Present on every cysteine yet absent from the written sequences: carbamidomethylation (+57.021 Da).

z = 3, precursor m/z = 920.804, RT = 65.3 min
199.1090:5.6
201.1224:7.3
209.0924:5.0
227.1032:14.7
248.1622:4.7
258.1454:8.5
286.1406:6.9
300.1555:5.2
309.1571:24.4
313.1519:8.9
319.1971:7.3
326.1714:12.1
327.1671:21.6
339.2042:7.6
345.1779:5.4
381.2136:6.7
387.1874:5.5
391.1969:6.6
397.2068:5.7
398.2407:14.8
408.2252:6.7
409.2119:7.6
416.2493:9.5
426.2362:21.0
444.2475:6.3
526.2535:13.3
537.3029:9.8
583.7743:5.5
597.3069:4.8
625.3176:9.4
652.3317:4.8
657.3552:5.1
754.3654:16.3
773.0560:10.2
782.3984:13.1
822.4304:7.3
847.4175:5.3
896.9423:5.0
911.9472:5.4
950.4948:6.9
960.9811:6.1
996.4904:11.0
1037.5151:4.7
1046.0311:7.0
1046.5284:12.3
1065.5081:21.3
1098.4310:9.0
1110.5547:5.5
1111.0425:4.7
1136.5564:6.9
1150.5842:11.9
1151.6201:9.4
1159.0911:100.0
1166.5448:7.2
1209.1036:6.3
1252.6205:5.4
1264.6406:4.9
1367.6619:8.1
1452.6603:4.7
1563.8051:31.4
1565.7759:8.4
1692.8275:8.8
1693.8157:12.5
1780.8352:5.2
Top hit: GLSSVPEVAEVEPTTKADQGLDFAATK
Match probability: 0.99
Formula: C120H194N30O44
Cleavages seen: 18 of 26
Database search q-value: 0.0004
Taxon: Mus musculus
Precursor neutral mass: 2759.390 Da
Residues the ladder does not order: G1-S3, E10-V11, P13-T15, G20-L21, F23-A24, T26-K27
Explained peaks:
199.1090  internal-PT
201.1224  internal-LS
209.0924  internal-PE-H2O
227.1032  internal-PE
248.1622  y2
258.1454  b3
286.1406  internal-GLD
300.1555  internal-EVA
319.1971  y3
326.1714  internal-VPE
327.1671  b4-H2O
345.1779  b4
391.1969  internal-FAAT
397.2068  internal-PEVA
416.2493  a5
426.2362  b5-H2O
444.2475  b5
526.2535  internal-PEVAE
537.3029  y5
625.3176  internal-PEVAEV
652.3317  y6
782.3984  y15²⁺
822.4304  y8
896.9423  b18-H2O²⁺
950.4948  y9
960.9811  y18²⁺
996.4904  y19²⁺
1037.5151  y20-NH3²⁺
1046.0311  y20²⁺
1046.5284  b21-NH3²⁺
1065.5081  y10
1110.5547  y21²⁺
1136.5564  y11
1150.5842  y22-NH3²⁺
1159.0911  y22²⁺
1264.6406  y12
1563.8051  y15
1692.8275  y16

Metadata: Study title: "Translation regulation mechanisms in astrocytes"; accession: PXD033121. The material is from Mus musculus. Digest: trypsin. Measured on Q Exactive HF (HCD).